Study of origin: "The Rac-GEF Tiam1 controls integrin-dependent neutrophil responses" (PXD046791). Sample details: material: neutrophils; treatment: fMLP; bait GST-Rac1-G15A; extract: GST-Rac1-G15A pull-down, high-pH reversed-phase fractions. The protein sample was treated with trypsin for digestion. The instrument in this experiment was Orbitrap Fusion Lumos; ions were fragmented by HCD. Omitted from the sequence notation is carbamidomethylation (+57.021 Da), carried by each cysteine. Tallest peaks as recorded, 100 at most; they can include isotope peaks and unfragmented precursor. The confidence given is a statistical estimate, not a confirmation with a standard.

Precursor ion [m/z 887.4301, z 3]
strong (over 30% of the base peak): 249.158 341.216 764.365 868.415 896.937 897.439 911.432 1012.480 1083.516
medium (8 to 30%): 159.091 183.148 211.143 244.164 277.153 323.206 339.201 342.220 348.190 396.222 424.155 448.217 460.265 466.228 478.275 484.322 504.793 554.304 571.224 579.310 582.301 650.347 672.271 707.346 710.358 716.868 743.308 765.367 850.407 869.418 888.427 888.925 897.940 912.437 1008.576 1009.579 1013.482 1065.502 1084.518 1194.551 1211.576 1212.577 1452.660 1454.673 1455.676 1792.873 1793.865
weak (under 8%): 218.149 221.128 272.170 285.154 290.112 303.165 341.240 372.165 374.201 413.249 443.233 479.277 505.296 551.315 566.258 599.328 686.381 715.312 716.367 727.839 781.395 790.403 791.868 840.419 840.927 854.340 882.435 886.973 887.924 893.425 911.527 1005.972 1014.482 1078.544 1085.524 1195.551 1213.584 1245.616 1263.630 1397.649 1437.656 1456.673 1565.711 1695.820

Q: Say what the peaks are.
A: 159.091 = immonium W, 183.148 = int. PL-CO, 211.143 = int. PL, 244.164 = y2, 249.158 = int. YI-CO, 277.153 = int. YI, 285.154 = b3-H2O, 290.112 = int. AW(diox), 303.165 = b3, 323.206 = y3-H2O, 339.201 = int. PLQ, 341.216 = y3, 342.220 = y3 isotope, 348.190 = int. YIA, 372.165 = int. QGW, 396.222 = int. PLQG, 448.217 = b4-H2O, 460.265 = y4-H2O, 466.228 = b4, 478.275 = y4, 479.277 = y4 isotope, 551.315 = a5, 566.258 = int. YIAW(diox), 579.310 = b5, 582.301 = int. PLQGW, 650.347 = b6, 707.346 = y7, 710.358 = int. PLQGWQ, 727.839 = y14++, 764.365 = y8, 765.367 = y8 isotope, 791.868 = y15++, 840.419 = a7, 850.407 = b7-H2O, 868.415 = b7, 869.418 = b7 isotope, 893.425 = y9-H2O, 896.937 = y17++, 897.439 = y17++ isotope, 897.940 = y17++ 2nd isotope, 911.432 = y9, 912.437 = y9 isotope, 1012.480 = y10, 1013.482 = y10 isotope, 1014.482 = y10 2nd isotope, 1065.502 = y11-H2O, 1078.544 = b9, 1083.516 = y11, 1084.518 = y11 isotope, 1085.524 = y11 2nd isotope, 1194.551 = y12-NH3, 1195.551 = y12-NH3 isotope, 1211.576 = y12, 1212.577 = y12 isotope, 1213.584 = y12 2nd isotope, 1245.616 = b11-H2O, 1263.630 = b11, 1397.649 = y13, 1437.656 = y14-NH3, 1454.673 = y14, 1455.676 = y14 isotope, 1456.673 = y14 2nd isotope, 1565.711 = y15-NH3, 1695.820 = y16, 1792.873 = y17, 1793.865 = y17 isotope

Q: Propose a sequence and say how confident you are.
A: SSKYIAW(diox)PLQGWQATFGGGDHPPK (90%)

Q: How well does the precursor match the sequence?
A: Calculated m/z: 887.4346; error: -5.1 ppm.

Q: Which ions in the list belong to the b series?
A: b3, b4, b5, b6, b7, b9 and b11.